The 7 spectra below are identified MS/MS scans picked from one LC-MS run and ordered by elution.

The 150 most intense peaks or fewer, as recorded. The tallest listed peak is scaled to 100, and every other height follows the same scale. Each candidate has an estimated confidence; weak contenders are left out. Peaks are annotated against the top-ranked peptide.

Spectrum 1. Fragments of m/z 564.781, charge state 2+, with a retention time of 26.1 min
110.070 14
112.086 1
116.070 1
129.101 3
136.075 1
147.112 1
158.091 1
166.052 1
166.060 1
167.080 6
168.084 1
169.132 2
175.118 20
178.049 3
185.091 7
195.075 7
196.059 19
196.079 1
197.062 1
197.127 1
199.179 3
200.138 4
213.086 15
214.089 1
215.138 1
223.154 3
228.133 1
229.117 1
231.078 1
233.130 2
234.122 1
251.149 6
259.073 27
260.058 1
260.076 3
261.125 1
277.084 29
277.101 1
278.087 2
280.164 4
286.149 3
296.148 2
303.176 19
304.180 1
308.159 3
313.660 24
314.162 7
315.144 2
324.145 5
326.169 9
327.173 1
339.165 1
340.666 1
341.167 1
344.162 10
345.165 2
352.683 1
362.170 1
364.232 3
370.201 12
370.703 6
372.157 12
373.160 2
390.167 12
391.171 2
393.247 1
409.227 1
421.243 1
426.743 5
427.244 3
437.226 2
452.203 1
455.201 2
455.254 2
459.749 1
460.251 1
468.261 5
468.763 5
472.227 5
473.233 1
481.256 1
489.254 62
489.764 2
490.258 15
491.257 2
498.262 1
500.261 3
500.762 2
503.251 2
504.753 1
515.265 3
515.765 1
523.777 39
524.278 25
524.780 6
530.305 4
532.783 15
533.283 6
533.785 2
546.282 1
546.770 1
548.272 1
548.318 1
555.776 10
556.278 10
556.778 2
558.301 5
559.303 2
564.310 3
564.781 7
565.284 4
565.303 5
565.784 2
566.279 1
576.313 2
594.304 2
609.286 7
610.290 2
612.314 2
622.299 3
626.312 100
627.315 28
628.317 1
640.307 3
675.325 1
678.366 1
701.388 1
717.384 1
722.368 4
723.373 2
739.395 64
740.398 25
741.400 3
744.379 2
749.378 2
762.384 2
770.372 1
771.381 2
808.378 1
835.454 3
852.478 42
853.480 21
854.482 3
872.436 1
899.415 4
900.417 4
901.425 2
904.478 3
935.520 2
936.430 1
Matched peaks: y1 = 175.118; y2 = 303.176; y3 = 489.254; y4 = 626.312; y4++ = 313.660; y5 = 739.395; y5++ = 370.201; y6 = 852.478; y6++ = 426.743; y7++ = 500.261; b2 = 277.084; b3 = 390.167; b4 = 503.251; b5 = 640.307; y1-NH3 = 158.091; y2-NH3 = 286.149; y3-NH3 = 472.227; y4-NH3 = 609.286; y5-NH3 = 722.368; y6-NH3 = 835.454; y7-CH4SO = 935.520; y7-CH4SO++ = 468.261; b2-CH4SO = 213.086; b2-H2O = 259.073; b3-CH4SO = 326.169; b3-H2O = 372.157; b5-CH4SO = 576.313; b5-H2O = 622.299; b6-CH4SO = 762.384; b6-H2O = 808.378; b7-H2O = 936.430; a3 = 362.170; a5 = 612.314; prec-CH4SO++ = 532.783; prec-H2O++ = 555.776; prec++ = 564.781; LH-CO internal = 223.154; M[Oxidation]I-CO internal = 233.130; LH internal = 251.149; M[Oxidation]I internal = 261.125; HW-CO internal = 296.148; WQ internal = 315.144; HW internal = 324.145; ILH internal = 364.232; LHW internal = 437.226; HWQ internal = 452.203; LHWQ internal = 565.284; imm(H) = 110.070; imm(R-NH3) = 112.086; b2-CH4SO isotope = 214.089; b2-H2O isotope = 260.076; b2 isotope = 278.087; y2 isotope = 304.180; y4++ isotope = 314.162; b3-CH4SO isotope = 327.173; y5++ isotope = 370.703; b3-H2O isotope = 373.160; b3 isotope = 391.171; y6++ isotope = 427.244; y7-CH4SO++ isotope = 468.763; y3-NH3 isotope = 473.233; y3 isotope = 490.258; y3 2nd isotope = 491.257; y7++ isotope = 500.762; prec-CH4SO++ isotope = 533.283; prec-CH4SO++ 2nd isotope = 533.785; prec-H2O++ isotope = 556.278; prec-H2O++ 2nd isotope = 556.778; y4-NH3 isotope = 610.290; y4 isotope = 627.315; y4 2nd isotope = 628.317; y5-NH3 isotope = 723.373; y5 isotope = 740.398; y5 2nd isotope = 741.400; y6 isotope = 853.480; y6 2nd isotope = 854.482
Possible peptides: {"EM[Oxidation]ILHWQR": 0.99}
Modified residues: oxidation on M2
Bonds covered: 7 of 7
From protein: Protein nucleotidyltransferase YdiU (ydiU, A5FG48)

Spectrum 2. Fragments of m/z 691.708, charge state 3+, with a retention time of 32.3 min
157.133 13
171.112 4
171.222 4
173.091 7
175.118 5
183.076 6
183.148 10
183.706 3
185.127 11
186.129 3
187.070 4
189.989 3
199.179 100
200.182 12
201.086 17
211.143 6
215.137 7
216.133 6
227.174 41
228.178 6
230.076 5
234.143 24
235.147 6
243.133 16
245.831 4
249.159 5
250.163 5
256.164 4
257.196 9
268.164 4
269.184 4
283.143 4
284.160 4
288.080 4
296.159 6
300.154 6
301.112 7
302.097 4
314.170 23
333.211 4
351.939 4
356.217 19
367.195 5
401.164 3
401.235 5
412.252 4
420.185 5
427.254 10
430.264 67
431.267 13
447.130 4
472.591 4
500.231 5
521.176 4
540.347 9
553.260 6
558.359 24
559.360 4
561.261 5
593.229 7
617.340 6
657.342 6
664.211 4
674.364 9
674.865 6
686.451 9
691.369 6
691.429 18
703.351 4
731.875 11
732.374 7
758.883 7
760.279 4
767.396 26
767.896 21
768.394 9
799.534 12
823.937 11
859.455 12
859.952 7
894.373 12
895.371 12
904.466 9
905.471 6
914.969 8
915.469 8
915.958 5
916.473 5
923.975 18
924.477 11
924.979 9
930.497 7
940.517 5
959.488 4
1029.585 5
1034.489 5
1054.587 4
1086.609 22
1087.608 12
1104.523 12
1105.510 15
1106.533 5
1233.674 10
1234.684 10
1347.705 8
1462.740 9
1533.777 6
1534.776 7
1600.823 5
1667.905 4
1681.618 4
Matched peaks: y2 = 234.143; y3 = 333.211; y4 = 430.264; y5 = 558.359; y6 = 686.451; y7 = 799.534; y9 = 1029.585; y10 = 1086.609; y11 = 1233.674; y11++ = 617.340; y12++ = 674.364; y13 = 1462.740; y13++ = 731.875; y14 = 1533.777; y14++ = 767.396; y15++ = 823.937; y16++ = 859.455; y17++ = 923.975; b2 = 227.174; b3 = 356.217; b4 = 427.254; y2-H2O = 216.133; y4-H2O = 412.252; y14-NH3++ = 758.883; y17-H2O++ = 914.969; a2 = 199.179; AI-CO internal = 157.133; EA-CO internal = 173.091; EA-H2O internal = 183.076; AI internal = 185.127; AD internal = 187.070; EA internal = 201.086; IE-CO internal = 215.137; DN internal = 230.076; IE internal = 243.133; AIA internal = 256.164; KK internal = 257.196; PVS internal = 284.160; GDD internal = 288.080; IEA-H2O internal = 296.159; IAD internal = 300.154; ADN internal = 301.112; IEA internal = 314.170; GDDL internal = 401.164; AI internal isotope = 186.129; a2 isotope = 200.182; b2 isotope = 228.178; y2 isotope = 235.147; y4 isotope = 431.267; y5 isotope = 559.360; y12++ isotope = 674.865; y13++ isotope = 732.374; y14++ isotope = 767.896; y14++ 2nd isotope = 768.394; y16++ isotope = 859.952; y17-H2O++ isotope = 915.469; y17++ isotope = 924.477; y17++ 2nd isotope = 924.979; y10 isotope = 1087.608; y11 isotope = 1234.684; y14 isotope = 1534.776
Possible peptides: {"IIEAIADNFGDDLKKPVSK": 0.99}
Modified residues: none
Bonds covered: 15 of 18
From protein: Knr4/Smi1-like domain-containing protein (Fjoh_4157, A5FCA9)

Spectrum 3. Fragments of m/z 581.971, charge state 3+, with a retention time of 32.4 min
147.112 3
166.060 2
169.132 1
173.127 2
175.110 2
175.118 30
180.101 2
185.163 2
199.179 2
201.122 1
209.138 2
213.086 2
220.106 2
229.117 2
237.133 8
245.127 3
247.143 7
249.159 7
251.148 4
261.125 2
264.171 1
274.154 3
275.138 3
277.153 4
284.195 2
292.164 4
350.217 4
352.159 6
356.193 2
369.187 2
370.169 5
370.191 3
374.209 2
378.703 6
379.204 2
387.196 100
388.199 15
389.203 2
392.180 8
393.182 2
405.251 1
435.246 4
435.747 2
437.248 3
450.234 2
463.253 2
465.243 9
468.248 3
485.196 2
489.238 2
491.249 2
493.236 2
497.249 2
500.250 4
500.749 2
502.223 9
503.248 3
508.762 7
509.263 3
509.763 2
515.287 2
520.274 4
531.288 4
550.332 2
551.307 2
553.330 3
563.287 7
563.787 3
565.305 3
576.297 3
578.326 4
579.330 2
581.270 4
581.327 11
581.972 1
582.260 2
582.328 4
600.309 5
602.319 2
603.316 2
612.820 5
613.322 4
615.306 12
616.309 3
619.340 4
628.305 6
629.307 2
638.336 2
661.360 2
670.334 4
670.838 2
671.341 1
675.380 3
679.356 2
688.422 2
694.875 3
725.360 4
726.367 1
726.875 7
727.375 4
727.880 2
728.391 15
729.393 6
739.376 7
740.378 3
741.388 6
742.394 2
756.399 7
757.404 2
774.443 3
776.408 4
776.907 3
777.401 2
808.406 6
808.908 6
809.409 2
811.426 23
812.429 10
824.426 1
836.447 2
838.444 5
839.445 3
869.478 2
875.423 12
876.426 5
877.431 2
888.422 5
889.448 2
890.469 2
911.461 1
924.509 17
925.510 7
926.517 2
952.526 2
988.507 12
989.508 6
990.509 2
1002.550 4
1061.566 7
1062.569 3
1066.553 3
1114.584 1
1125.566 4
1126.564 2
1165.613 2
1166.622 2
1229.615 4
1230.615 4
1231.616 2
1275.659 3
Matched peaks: y1 = 175.118; y3 = 387.196; y4 = 502.223; y5 = 615.306; y6 = 728.391; y7 = 875.423; y8 = 988.507; y9 = 1125.566; y9++ = 563.287; y10++ = 612.820; y11++ = 670.334; y12++ = 726.875; y13++ = 808.406; b2 = 292.164; b3 = 405.251; b4 = 520.274; b5 = 619.340; b6 = 756.399; b6++ = 378.703; b7 = 869.478; b7++ = 435.246; b8++ = 508.762; b9++ = 565.305; b11++ = 679.356; y3-H2O = 369.187; y3-NH3 = 370.169; y4-NH3 = 485.196; y7-CH4SO = 811.426; y8-CH4SO = 924.509; y9-CH4SO = 1061.566; y9-CH4SO++ = 531.288; y11-CH4SO = 1275.659; y11-CH4SO++ = 638.336; y12-CH4SO++ = 694.875; y13-CH4SO++ = 776.408; b2-H2O = 274.154; b2-NH3 = 275.138; b4-NH3 = 503.248; b5-NH3 = 602.319; b6-NH3 = 739.376; b6-NH3++ = 370.191; b8-CH4SO = 952.526; b8-NH3++ = 500.250; a2 = 264.171; prec-NH3+++ = 576.297; prec+++ = 581.972; ID-CO internal = 201.122; VH-CO internal = 209.138; DP internal = 213.086; ID internal = 229.117; VH internal = 237.133; YI-CO internal = 249.159; HL internal = 251.148; LM[Oxidation] internal = 261.125; YI internal = 277.153; VHL internal = 350.217; DVH internal = 352.159; LM[Oxidation]I internal = 374.209; YID internal = 392.180; IDVH internal = 465.243; M[Oxidation]IID internal = 489.238; YIDV internal = 491.249; VHLM[Oxidation] internal = 497.249; b6++ isotope = 379.204; y3 isotope = 388.199; y3 2nd isotope = 389.203; YID internal isotope = 393.182; b7++ isotope = 435.747; b8-NH3++ isotope = 500.749; b8++ isotope = 509.263; b8++ 2nd isotope = 509.763; y9++ isotope = 563.787; y10++ isotope = 613.322; y5 isotope = 616.309; y11++ isotope = 670.838; y11++ 2nd isotope = 671.341; y12++ isotope = 727.375; y12++ 2nd isotope = 727.880; y6 isotope = 729.393; b6-NH3 isotope = 740.378; b6 isotope = 757.404; y13-CH4SO++ isotope = 776.907; y13++ isotope = 808.908; y13++ 2nd isotope = 809.409; y7-CH4SO isotope = 812.429; y7 isotope = 876.426; y7 2nd isotope = 877.431; y8-CH4SO isotope = 925.510; y8-CH4SO 2nd isotope = 926.517; y8 isotope = 989.508; y8 2nd isotope = 990.509; y9-CH4SO isotope = 1062.569; y9 isotope = 1126.564
Possible peptides: {"KYIDVHLM[Oxidation]IIDPDR": 0.99}
Modified residues: oxidation on M8
Bonds covered: 12 of 13
From protein: Ribulose-phosphate 3-epimerase (rpe, A5FK05)

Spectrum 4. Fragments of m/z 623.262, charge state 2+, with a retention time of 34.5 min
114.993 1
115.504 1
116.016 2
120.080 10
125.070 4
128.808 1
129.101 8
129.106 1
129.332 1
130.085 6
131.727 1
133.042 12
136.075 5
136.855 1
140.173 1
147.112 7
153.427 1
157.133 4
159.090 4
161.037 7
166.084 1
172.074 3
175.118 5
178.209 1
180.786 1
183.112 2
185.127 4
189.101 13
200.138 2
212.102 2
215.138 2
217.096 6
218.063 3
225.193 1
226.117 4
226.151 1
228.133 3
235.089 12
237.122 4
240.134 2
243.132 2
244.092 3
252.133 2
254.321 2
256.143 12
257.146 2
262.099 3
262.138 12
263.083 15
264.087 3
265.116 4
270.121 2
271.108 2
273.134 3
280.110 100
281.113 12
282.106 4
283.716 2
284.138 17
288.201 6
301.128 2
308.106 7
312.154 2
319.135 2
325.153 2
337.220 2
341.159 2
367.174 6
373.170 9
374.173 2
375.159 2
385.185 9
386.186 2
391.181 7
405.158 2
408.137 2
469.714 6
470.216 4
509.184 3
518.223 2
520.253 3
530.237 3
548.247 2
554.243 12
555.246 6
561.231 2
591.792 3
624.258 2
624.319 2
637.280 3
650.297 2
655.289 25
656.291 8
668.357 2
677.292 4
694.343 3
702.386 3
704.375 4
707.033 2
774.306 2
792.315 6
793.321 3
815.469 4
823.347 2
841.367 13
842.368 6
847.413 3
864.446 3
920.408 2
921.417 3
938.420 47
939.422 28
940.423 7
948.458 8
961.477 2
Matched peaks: y1 = 147.112; y2 = 262.138; y3 = 391.181; y4 = 554.243; y5 = 655.289; y6 = 841.367; y7 = 938.420; y7++ = 469.714; b2 = 308.106; b3 = 405.158; y1-H2O = 129.101; y1-NH3 = 130.085; y3-H2O = 373.170; y5-H2O = 637.280; y7-H2O = 920.408; a1 = 133.042; a2 = 280.110; TY-CO internal = 237.122; PW-CO internal = 256.143; TY internal = 265.116; PW internal = 284.138; PWT-H2O internal = 367.174; PWT internal = 385.185; YED internal = 408.137; TYED internal = 509.184; PWTY internal = 548.247; PWTYE internal = 677.292; PWTYED internal = 792.315; imm(F) = 120.080; imm(Y) = 136.075; imm(W) = 159.090; PW-CO internal isotope = 257.146; a2 isotope = 281.113; y3-H2O isotope = 374.173; PWT internal isotope = 386.186; y7++ isotope = 470.216; y4 isotope = 555.246; y5 isotope = 656.291; PWTYED internal isotope = 793.321; y6 isotope = 842.368; y7-H2O isotope = 921.417; y7 isotope = 939.422; y7 2nd isotope = 940.423
Possible peptides: {"C[Carbamidomethyl]FPWTYEDK": 0.99}
Modified residues: carbamidomethylation on C1
Bonds covered: 7 of 8
From protein: Kynurenine 3-monooxygenase (kmo, A5FMP6)

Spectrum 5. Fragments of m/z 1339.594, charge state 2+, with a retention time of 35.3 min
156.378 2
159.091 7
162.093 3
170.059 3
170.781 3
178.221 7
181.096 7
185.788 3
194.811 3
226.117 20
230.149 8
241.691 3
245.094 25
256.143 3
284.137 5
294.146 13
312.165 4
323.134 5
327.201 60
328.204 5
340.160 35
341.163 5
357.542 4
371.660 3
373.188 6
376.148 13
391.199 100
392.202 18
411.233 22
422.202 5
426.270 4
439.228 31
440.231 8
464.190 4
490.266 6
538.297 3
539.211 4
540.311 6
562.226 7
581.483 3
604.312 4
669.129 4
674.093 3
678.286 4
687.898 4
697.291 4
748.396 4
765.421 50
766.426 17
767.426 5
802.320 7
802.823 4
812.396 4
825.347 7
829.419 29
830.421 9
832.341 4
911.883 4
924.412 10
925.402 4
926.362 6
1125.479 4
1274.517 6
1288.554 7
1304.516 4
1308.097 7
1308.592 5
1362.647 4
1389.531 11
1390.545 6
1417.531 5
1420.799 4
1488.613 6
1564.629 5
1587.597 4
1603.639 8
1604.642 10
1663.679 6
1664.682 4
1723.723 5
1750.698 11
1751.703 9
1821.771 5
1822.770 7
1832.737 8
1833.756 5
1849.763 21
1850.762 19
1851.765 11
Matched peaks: y2 = 294.146; y3 = 391.199; y4 = 490.266; y5 = 604.312; y7 = 829.419; b2 = 284.137; b4 = 562.226; b7 = 926.362; b10 = 1274.517; b11 = 1389.531; b12 = 1488.613; b13 = 1603.639; b13++ = 802.320; b14 = 1750.698; b15 = 1849.763; y2-CH4SO = 230.149; y3-CH4SO = 327.201; y3-H2O = 373.188; y4-CH4SO = 426.270; y5-CH4SO = 540.311; y7-CH4SO = 765.421; y7-NH3 = 812.396; b15-NH3 = 1832.737; a2 = 256.143; a15 = 1821.771; PQN internal = 340.160; PYD internal = 376.148; VPQN internal = 439.228; PYDY internal = 539.211; imm(W) = 159.091; y3-CH4SO isotope = 328.204; PQN internal isotope = 341.163; y3 isotope = 392.202; VPQN internal isotope = 440.231; y7-CH4SO isotope = 766.426; y7-CH4SO 2nd isotope = 767.426; b13++ isotope = 802.823; y7 isotope = 830.421; b11 isotope = 1390.545; b13 isotope = 1604.642; b14 isotope = 1751.703; a15 isotope = 1822.770; b15 isotope = 1850.762; b15 2nd isotope = 1851.765
Possible peptides: {"WPYDYSNPNHDVDFVPQNVPM[Oxidation]K": 0.99}
Modified residues: oxidation on M21
Bonds covered: 13 of 21
From protein: Cytochrome-c oxidase (Fjoh_1641, A5FJE4)

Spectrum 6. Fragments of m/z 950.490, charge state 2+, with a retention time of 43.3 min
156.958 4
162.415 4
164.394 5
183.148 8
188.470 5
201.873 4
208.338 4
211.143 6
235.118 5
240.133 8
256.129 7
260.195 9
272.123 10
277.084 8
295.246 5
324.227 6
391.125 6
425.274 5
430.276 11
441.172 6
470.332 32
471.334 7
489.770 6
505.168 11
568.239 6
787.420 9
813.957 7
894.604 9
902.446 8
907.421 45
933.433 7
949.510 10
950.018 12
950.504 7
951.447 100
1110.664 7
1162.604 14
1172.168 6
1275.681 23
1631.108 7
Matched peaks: y2 = 260.195; y4 = 470.332; y8 = 894.604; y10 = 1110.664; b2 = 277.084; b3 = 391.125; b4 = 505.168; b4-CH4SO = 441.172; ILP internal = 324.227; PTIL internal = 425.274; y4 isotope = 471.334
Possible peptides: {"M[Oxidation]ENNVWSEPTILPILK": 0.90}
Modified residues: oxidation on M1
Bonds covered: 7 of 15
From protein: Cytochrome c biogenesis protein, transmembrane region (Fjoh_2139, A5FHZ7)

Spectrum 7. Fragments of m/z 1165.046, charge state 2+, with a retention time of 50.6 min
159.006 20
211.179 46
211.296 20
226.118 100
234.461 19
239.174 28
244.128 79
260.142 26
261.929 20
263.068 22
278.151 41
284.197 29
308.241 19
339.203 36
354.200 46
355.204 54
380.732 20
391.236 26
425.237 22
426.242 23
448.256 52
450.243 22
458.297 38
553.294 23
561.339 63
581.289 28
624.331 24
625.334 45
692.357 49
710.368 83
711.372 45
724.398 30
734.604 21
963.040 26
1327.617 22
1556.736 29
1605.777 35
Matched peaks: y2 = 278.151; y3 = 391.236; y4 = 448.256; y5 = 561.339; y6 = 724.398; b6 = 710.368; y2-H2O = 260.142; b6-H2O = 692.357; LGL internal = 284.197; b6 isotope = 711.372
Possible peptides: {"[Gln->pyro-Glu]-QEIDKIFDM[Oxidation]DEELYLGLMK": 0.90}
Modified residues: cyclisation to pyroglutamate on the N-terminus and oxidation on M9
Bonds covered: 6 of 18
From protein: Histidine triad (HIT) protein (Fjoh_1591, A5FJJ9)

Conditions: Organism: Flavobacterium johnsoniae UW101. Recorded for this sample: strain: UW101; material: soluble fraction; extract: SDS-PAGE gel bands, trypsin digest. Proteolysis: trypsin. The measurements were made on Orbitrap Fusion Lumos.